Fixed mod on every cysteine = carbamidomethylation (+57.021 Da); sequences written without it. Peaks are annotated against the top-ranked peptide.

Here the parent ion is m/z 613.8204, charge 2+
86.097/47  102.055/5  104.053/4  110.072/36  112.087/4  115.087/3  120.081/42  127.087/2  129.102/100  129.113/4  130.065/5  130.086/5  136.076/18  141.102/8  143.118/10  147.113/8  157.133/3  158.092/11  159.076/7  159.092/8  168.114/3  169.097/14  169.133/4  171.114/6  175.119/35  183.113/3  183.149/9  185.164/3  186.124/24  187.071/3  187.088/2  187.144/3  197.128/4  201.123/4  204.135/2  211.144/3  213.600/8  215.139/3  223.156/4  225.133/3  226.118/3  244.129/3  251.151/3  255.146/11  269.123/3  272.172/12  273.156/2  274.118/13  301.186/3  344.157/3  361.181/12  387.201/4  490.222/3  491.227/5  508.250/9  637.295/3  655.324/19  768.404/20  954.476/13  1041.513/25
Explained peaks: 175.119 (y1 +R); 361.181 (y3 +GE); 508.250 (y4 +F); 655.324 (y5 +F); 768.404 (y6 +L); 954.476 (y7 +W); 1041.513 (y8 +S); 186.124 (b2 +GK); 273.156 (b3 +S); 158.092 (y1-NH3); 344.157 (y3-NH3); 491.227 (y4-NH3); 168.114 (b2-H2O); 169.097 (b2-NH3); 255.146 (b3-H2O); 159.076 (int(GE-CO)); 187.071 (int(GE)); 274.118 (int(SW)); 387.201 (int(SWL)); 86.097 (immonium L/I); 102.055 (immonium E); 112.087 (immonium R-NH3); 120.081 (immonium F); 129.113 (immonium R); 159.092 (immonium W)
Candidates, best first:
1. GKSWLFFGER: 99%
Error: +1.5 ppm; Intensity explained: 54%; Cleavages seen: 7 of 9; Stretches of unproven order: G1-K2, G8-E9

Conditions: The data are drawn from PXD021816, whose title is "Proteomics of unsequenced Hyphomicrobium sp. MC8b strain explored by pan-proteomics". Species sampled: Hyphomicrobium sp. MC8b. Conditions of this sample: strain: MC8b; material: cells; medium: mineral minimal medium; time: exponential phase; genome: PRJEB40967. enzyme=trypsin. Instrument: Q Exactive HF.